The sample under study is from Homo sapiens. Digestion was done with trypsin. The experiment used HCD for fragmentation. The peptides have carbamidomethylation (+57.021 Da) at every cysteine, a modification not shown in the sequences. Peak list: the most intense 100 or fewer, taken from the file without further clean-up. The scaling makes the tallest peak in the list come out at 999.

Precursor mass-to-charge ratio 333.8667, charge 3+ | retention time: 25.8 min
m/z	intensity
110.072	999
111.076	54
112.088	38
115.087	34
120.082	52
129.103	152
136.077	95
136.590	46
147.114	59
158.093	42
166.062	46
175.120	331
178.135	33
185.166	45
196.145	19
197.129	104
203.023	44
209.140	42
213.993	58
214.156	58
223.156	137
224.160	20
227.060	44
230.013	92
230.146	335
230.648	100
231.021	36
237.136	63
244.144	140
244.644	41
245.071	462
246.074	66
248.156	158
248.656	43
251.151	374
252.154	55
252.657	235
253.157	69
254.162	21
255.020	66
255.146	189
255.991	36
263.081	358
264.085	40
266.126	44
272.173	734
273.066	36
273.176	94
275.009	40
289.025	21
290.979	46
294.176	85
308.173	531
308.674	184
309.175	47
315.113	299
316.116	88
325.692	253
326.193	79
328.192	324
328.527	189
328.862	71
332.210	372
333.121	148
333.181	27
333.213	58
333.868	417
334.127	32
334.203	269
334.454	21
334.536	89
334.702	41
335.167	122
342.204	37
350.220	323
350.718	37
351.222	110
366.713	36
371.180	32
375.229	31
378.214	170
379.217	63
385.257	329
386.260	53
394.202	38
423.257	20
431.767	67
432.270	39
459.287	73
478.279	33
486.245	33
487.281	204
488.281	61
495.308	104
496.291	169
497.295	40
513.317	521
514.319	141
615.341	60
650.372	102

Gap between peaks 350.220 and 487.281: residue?
The spacing comes out at 137.061. That corresponds to histidine (H), residue mass 137.059.

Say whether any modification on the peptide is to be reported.
No.

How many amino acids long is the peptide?
The peptide is 8 residues long.

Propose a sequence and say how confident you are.
  HLVHQIPR	confident

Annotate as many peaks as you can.
110.072 [immonium H]; 111.076 [immonium H M+1]; 112.088 [immonium R-NH3]; 136.590 [y2^2+]; 158.093 [y1-NH3]; 175.120 [y1]; 209.140 [int(VH-CO)]; 223.156 [a2]; 224.160 [a2 M+1]; 237.136 [int(VH)]; 244.144 [b4^2+]; 244.644 [b4^2+ M+1]; 251.151 [b2]; 252.154 [b2 M+1]; 254.162 [y2-H2O]; 255.146 [y2-NH3]; 266.126 [int(HQ)]; 272.173 [y2]; 273.176 [y2 M+1]; 308.173 [b5^2+]; 308.674 [b5^2+ M+1]; 309.175 [b5^2+ M+2]; 325.692 [y5^2+]; 326.193 [y5^2+ M+1]; 328.192 [precursor-NH3^3+]; 328.527 [precursor-NH3^3+ M+1]; 328.862 [precursor-NH3^3+ M+2]; 332.210 [b3-H2O]; 333.213 [b3-H2O M+1]; 333.868 [precursor^3+]; 334.203 [precursor^3+ M+1]; 334.536 [precursor^3+ M+2]; 350.220 [b3]; 351.222 [b3 M+1]; 366.713 [y6-NH3^2+]; 375.229 [y6^2+]; 385.257 [y3]; 386.260 [y3 M+1]; 423.257 [y7-NH3^2+]; 431.767 [y7^2+]; 432.270 [y7^2+ M+1]; 459.287 [a4]; 478.279 [int(LVHQ)]; 487.281 [b4]; 488.281 [b4 M+1]; 495.308 [y4-H2O]; 496.291 [y4-NH3]; 497.295 [y4-NH3 M+1]; 513.317 [y4]; 514.319 [y4 M+1]; 615.341 [b5]; 650.372 [y5]

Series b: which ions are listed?
b2, b3, b4 and b5.